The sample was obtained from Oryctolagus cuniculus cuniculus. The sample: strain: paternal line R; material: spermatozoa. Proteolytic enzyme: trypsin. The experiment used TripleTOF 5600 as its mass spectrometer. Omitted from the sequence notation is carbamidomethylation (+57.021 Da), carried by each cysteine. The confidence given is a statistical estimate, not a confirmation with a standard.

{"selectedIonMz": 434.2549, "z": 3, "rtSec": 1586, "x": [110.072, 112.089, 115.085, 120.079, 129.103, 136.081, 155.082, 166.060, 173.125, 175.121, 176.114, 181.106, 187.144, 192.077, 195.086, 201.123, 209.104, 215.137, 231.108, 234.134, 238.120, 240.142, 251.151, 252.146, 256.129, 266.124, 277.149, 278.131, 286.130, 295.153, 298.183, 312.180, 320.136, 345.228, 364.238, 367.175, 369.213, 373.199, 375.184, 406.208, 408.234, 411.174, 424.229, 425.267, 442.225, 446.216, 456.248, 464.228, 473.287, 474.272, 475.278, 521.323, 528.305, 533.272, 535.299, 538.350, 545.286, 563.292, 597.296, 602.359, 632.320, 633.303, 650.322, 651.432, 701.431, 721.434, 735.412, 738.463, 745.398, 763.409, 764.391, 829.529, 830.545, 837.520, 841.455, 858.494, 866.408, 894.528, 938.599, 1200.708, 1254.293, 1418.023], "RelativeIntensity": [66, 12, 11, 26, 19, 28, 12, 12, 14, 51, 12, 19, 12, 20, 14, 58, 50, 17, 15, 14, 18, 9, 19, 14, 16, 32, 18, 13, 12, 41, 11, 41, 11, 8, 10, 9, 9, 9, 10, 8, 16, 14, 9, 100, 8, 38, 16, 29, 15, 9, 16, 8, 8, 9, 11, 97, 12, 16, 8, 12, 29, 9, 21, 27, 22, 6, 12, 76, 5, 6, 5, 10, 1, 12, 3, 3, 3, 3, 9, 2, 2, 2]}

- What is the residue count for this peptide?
  It contains 12 residues.

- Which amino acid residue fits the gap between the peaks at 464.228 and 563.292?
  Measured gap 99.064 versus residue mass 99.068: a match to valine (V).

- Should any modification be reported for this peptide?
  No.

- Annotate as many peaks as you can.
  {"110.07": "imm H", "112.09": "imm R-NH3", "155.08": "GP internal", "175.12": "y1", "181.11": "a2", "195.09": "HG internal", "201.12": "TV internal", "209.10": "b2", "238.12": "GPT-H2O internal", "251.15": "LH internal", "256.13": "GPT internal", "266.12": "b3", "295.15": "y2-NH3", "312.18": "y2", "364.24": "LLH internal", "373.20": "b8-H2O++", "408.23": "y3-NH3", "425.27": "y3", "446.22": "b5-H2O", "464.23": "b5", "521.32": "y4-NH3", "535.30": "a6", "538.35": "y4", "545.29": "b6-H2O", "563.29": "b6", "632.32": "b7-H2O", "650.32": "b7", "651.43": "y5", "721.43": "y6-NH3", "735.41": "a8", "738.46": "y6", "745.40": "b8-H2O", "763.41": "b8", "837.52": "y7", "858.49": "b9-H2O"}

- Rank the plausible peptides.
  AHGPTVSLLLHR (near certain, 99%)

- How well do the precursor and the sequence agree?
  A theoretical m/z of 434.2543 puts the error at +1.3 ppm.

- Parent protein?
  Maestro heat like repeat family member 2B (MROH2B, G1U8H3), residues 212 to 223.